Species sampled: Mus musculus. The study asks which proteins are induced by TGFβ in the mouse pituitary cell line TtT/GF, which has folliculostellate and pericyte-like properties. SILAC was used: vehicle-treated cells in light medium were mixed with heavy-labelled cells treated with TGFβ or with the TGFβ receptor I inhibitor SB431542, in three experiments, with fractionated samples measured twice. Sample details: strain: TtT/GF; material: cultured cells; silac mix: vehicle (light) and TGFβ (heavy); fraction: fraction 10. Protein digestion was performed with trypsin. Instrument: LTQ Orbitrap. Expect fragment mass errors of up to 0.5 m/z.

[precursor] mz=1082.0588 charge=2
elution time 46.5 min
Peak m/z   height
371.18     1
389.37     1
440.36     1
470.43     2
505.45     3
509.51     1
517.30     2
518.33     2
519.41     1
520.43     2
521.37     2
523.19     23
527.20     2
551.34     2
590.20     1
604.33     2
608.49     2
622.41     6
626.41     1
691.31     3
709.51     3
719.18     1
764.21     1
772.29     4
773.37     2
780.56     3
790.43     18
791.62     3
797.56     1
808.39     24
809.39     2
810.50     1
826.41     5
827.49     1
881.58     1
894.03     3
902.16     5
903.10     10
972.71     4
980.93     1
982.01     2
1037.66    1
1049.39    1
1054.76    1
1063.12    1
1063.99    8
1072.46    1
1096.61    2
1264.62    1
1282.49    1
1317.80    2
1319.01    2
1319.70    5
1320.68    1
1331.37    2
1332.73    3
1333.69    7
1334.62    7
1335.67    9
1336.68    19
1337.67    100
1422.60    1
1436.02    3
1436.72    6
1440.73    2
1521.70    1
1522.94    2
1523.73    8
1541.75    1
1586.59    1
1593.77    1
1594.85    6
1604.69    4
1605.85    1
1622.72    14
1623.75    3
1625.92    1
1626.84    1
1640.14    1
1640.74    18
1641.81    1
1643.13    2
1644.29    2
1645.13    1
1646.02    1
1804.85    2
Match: TVGTPIASVPGSTNTGTVPGSEK[Label:13C(6)] (99%)
Formula: C85[13C]6H153N25O35; Monoisotopic mass: 2162.1162 Da; Precursor mass error: -6.1 ppm; Protein: 26S proteasome non-ATPase regulatory subunit 1 (Psmd1, Q3TXS7); Protein positions: 270-292; Order not fixed by the main ion series: T1-V2, G3-T4, P5-I6, P10-S12, T13-T15, T17-V18, P19-K23
Assignments: 523.19 y5, 780.56 y8, 1096.61 y11, 1337.67 y14, 1436.72 y15, 1523.73 y16, 1594.85 y17, 1804.85 y19, 903.10 y19 2+, 982.01 y21 2+, 826.41 b9, 1440.73 b16, 1640.74 b18, 604.33 y6-H2O, 1319.70 y14-H2O, 894.03 y19-H2O 2+, 551.34 b6-H2O, 709.51 b8-H2O, 808.39 b9-H2O, 1622.72 b18-H2O, 809.39 b9-H2O 13C, 827.49 b9 13C, 1641.81 b18 13C